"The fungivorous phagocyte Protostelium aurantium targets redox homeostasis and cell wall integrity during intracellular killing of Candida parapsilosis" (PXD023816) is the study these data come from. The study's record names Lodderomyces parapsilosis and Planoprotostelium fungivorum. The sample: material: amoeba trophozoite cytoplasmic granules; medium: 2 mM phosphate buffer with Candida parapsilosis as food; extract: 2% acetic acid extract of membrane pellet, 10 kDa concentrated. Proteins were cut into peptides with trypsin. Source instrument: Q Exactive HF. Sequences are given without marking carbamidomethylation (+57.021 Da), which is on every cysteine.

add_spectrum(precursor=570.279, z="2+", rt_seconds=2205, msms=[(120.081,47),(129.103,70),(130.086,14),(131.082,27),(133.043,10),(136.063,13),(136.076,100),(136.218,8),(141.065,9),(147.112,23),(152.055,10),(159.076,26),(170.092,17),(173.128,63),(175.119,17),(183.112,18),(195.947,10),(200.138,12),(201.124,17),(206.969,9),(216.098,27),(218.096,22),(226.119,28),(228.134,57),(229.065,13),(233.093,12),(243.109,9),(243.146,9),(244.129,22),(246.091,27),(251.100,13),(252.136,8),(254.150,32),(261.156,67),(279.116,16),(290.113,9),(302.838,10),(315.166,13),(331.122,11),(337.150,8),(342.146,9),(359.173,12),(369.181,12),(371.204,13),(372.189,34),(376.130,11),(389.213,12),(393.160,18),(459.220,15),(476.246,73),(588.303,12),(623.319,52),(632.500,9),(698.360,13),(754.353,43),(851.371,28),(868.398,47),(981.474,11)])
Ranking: {"ASLNMFSQNK": "very strong"}
Mods: none | Elemental formula: C48H78N14O16S | Calculated monoisotopic mass: 1138.5441 Da | Share of listed intensity explained: 73% | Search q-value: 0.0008 | Protein match: VWFA domain-containing protein (PROFUN_06232, A0A2P6NE45) | Location: 312-321 | Protein's organism: Planoprotostelium fungivorum | Order not fixed by the main ion series: A1-S2
Ion assignments:
ion	m/z
F immonium	120.081
y1-H2O	129.103
y1-NH3	130.086
a2	131.082
b2-H2O	141.065
y1	147.112
b2	159.076
internal-SL-CO	173.128
internal-SL-H2O	183.112
internal-LN-CO	200.138
internal-SL	201.124
internal-SQ	216.098
internal-NM-CO	218.096
internal-LN	228.134
internal-QN	243.109
y2-H2O	243.146
y2-NH3	244.129
internal-NM	246.091
b3-H2O	254.150
y2	261.156
internal-MF	279.116
internal-SLN	315.166
internal-LNM	359.173
b4-NH3	369.181
y3-H2O	371.204
y3-NH3	372.189
y3	389.213
internal-NMF	393.160
y4-NH3	459.220
y4	476.246
y5	623.319
y6	754.353
y7-NH3	851.371
y7	868.398
y8	981.474